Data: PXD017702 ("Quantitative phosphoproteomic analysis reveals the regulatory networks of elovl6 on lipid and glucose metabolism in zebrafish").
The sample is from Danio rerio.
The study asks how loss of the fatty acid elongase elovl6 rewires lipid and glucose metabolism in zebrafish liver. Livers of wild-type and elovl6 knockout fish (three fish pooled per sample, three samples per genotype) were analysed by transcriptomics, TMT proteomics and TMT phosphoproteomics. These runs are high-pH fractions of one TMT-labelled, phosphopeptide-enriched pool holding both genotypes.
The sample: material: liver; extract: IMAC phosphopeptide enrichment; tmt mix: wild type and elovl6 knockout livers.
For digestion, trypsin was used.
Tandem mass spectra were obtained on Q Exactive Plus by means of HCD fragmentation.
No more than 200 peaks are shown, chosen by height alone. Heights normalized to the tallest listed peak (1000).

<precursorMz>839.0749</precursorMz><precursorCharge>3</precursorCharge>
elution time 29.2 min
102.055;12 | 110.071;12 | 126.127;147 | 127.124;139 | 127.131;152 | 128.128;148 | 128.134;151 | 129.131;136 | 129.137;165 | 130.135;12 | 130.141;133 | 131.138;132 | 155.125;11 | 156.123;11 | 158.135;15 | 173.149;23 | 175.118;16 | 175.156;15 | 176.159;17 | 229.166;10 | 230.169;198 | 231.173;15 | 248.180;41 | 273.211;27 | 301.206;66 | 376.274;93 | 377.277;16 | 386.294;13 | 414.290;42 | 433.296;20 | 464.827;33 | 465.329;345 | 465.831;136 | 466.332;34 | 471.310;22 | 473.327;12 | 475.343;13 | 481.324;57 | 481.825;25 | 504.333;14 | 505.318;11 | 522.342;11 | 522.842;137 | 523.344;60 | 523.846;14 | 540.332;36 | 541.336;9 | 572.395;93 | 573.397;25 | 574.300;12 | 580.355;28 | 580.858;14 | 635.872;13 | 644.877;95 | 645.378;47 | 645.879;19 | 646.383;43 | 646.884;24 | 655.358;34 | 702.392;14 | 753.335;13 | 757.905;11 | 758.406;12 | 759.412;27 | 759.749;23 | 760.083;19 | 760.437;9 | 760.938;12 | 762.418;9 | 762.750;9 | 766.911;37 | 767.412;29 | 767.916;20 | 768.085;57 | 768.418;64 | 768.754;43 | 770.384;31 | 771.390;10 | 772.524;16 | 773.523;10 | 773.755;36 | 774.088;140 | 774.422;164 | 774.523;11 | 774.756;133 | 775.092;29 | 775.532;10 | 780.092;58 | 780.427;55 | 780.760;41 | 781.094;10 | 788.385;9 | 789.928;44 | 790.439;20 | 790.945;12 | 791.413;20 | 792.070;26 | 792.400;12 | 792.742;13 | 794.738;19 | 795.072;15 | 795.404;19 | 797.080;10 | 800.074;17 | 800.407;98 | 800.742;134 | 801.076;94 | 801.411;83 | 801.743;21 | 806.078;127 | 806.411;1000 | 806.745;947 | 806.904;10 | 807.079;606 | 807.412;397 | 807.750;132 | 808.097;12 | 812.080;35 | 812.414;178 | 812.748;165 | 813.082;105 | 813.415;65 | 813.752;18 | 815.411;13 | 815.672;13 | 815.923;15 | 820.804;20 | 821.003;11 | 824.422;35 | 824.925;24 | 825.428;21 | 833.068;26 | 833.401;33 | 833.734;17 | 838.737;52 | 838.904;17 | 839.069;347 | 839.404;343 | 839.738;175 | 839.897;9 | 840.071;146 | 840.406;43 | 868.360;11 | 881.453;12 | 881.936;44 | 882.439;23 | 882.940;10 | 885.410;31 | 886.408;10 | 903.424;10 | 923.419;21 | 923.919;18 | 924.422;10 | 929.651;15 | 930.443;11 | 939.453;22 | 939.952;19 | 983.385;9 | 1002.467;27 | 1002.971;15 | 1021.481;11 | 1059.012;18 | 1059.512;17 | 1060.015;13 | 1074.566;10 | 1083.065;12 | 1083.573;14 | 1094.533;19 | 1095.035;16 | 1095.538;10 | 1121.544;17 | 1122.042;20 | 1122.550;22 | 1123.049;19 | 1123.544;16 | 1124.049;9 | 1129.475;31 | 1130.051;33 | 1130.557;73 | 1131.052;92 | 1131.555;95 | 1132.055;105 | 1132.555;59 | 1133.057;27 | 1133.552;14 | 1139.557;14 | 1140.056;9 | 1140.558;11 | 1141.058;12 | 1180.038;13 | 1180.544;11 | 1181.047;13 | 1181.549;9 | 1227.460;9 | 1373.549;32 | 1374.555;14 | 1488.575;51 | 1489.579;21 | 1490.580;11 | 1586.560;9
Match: (tmt)-ALGS(ph)DDDEDEDDK(tmt)PVK(tmt)
Conf.: 99%
Calculated mass: 2514.1983 Da
Precursor error: +1.8 ppm
Cleavages seen: 15 of 15
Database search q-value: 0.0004
Source protein: Protein IWS1 homolog isoform X1 (iws1, A0A8M1RRH3)
Protein positions: 372-387
Explained peaks: y1 (376.274), y2 (475.343), y3 (572.395), y4 (929.651), y4++ (465.329), y5++ (522.842), y6++ (580.355), y7++ (644.877), y8++ (702.392), y9++ (766.911), y10++ (824.422), y11++ (881.936), y12++ (939.453), b1 (301.206), b2 (414.290), b3 (471.310), b5 (753.335), b6 (868.360), b7 (983.385), b9 (1227.460), b12 (1586.560), y7-H2O++ (635.872), y9-H2O++ (757.905), y10-H2O++ (815.411), y12-H2O++ (930.443), y14-H3PO4++ (1002.467), y15-H3PO4++ (1059.012), b4-H3PO4 (540.332), b5-H3PO4 (655.358), b6-H3PO4 (770.384), b7-H3PO4 (885.410), b9-H3PO4 (1129.475), b11-H3PO4 (1373.549), b12-H3PO4 (1488.575), b13-H3PO4++ (923.419), b15-H3PO4++ (1021.481), a1 (273.211), a2 (386.294), precursor-H3PO4+++ (806.411), precursor-H2O+++ (833.068), precursor+++ (839.069), imm. E (102.055), intact tag (230.169), reporter ion (126.127), reporter ion (127.124), reporter ion (127.131), reporter ion (128.128), reporter ion (128.134), reporter ion (129.131), reporter ion (129.137), reporter ion (130.135), reporter ion (130.141), reporter ion (131.138), intact tag isotope (231.173), y1 isotope (377.277), y4++ isotope (465.831), y4++ 2nd isotope (466.332), y5++ isotope (523.344), y5++ 2nd isotope (523.846), b4-H3PO4 isotope (541.336), y3 isotope (573.397), y6++ isotope (580.858), y7++ isotope (645.378), y7++ 2nd isotope (645.879), y9-H2O++ isotope (758.406), y9++ isotope (767.412), y9++ 2nd isotope (767.916), b6-H3PO4 isotope (771.390), precursor-H3PO4+++ isotope (806.745), precursor-H3PO4+++ 2nd isotope (807.079), precursor-H3PO4+++ 3rd isotope (807.412), y10++ isotope (824.925), y10++ 2nd isotope (825.428), precursor-H2O+++ isotope (833.401), precursor-H2O+++ 2nd isotope (833.734), precursor+++ isotope (839.404), precursor+++ 2nd isotope (839.738), precursor+++ 3rd isotope (840.071), y11++ isotope (882.439), y11++ 2nd isotope (882.940), b7-H3PO4 isotope (886.408), b13-H3PO4++ isotope (923.919), b13-H3PO4++ 2nd isotope (924.422), y12++ isotope (939.952), y14-H3PO4++ isotope (1002.971), y15-H3PO4++ isotope (1059.512), y15-H3PO4++ 2nd isotope (1060.015), b11-H3PO4 isotope (1374.555), b12-H3PO4 isotope (1489.579), b12-H3PO4 2nd isotope (1490.580)